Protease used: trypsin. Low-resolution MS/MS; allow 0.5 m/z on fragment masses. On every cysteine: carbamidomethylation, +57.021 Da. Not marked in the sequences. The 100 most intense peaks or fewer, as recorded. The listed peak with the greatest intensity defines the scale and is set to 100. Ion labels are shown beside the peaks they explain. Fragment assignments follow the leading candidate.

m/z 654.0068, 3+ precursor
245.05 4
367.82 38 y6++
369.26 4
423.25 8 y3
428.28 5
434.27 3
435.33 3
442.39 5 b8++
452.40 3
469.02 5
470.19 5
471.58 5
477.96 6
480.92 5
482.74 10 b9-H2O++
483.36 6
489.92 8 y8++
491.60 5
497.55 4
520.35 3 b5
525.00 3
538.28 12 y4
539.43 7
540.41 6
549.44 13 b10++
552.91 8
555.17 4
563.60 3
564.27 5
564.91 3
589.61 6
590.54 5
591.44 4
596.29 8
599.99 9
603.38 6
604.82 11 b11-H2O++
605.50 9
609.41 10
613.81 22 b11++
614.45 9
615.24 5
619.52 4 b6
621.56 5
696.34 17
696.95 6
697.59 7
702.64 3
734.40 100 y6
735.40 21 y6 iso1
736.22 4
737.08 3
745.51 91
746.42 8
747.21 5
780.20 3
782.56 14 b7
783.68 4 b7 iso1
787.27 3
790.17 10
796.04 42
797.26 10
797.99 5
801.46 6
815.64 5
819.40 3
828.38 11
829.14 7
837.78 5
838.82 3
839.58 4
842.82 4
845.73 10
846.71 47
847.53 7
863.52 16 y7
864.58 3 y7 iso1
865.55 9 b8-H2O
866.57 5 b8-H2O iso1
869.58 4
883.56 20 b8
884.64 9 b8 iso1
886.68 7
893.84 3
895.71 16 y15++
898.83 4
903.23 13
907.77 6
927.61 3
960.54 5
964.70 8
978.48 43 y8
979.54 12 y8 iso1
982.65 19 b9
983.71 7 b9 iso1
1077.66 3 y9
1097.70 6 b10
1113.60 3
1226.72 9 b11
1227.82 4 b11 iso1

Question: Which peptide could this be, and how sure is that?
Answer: GLLVHVYTVDEPVDFEK
Est. probability: 0.99

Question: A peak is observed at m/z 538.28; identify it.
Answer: mz=538.28; ion=y4; description=the last 4 residues (DFEK), charge 1+

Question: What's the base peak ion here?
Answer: m/z 734.40 is due to y6, that is, the last 6 residues (PVDFEK), charge 1+.

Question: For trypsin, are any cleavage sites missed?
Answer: No missed sites.

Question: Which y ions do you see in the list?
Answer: y3, y4, y6, y7, y8, y9 and y15.